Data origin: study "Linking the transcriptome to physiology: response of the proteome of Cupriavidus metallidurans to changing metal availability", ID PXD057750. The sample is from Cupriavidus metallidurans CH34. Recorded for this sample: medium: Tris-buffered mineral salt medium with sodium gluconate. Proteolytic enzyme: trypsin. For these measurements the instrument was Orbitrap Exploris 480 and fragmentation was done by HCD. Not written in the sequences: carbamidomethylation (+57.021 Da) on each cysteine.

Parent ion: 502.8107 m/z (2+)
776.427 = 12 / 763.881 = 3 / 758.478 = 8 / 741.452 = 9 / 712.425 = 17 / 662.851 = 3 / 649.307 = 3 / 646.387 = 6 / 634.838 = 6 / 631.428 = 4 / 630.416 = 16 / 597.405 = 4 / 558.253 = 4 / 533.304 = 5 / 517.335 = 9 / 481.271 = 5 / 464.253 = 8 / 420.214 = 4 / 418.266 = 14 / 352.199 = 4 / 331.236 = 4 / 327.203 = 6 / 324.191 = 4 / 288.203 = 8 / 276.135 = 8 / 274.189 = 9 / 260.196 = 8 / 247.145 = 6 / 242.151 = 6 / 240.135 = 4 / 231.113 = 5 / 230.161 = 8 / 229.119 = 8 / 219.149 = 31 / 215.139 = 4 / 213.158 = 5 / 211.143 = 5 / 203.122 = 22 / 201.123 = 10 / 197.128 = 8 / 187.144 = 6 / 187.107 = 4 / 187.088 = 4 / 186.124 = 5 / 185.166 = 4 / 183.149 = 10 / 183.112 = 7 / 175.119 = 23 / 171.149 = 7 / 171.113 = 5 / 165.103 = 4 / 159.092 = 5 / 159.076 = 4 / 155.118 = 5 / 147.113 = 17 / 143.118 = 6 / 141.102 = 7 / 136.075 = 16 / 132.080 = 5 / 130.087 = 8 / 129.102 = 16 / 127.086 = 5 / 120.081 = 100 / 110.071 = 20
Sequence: VFQLVSAIK [99%]
Modifications: none | Formula: C48H81N11O12 | Calculated mass: 1003.6066 Da | Share of listed intensity explained: 42% | Cleavages seen: 7 of 8 | Protein: Isocitrate dehydrogenase [NADP] (icdA, Q1LGX5) | Residues: 92-100 | Residues the ladder does not order: V1-F2
Peaks accounted for:
y1	147.113
y2	260.196
y3	331.236
y4	418.266
y5	517.335
y6	630.416
y7	758.478
b2	247.145
y1-H2O	129.102
y1-NH3	130.087
y4-NH3++	201.123
y7-NH3	741.452
a2	219.149
F immonium	120.081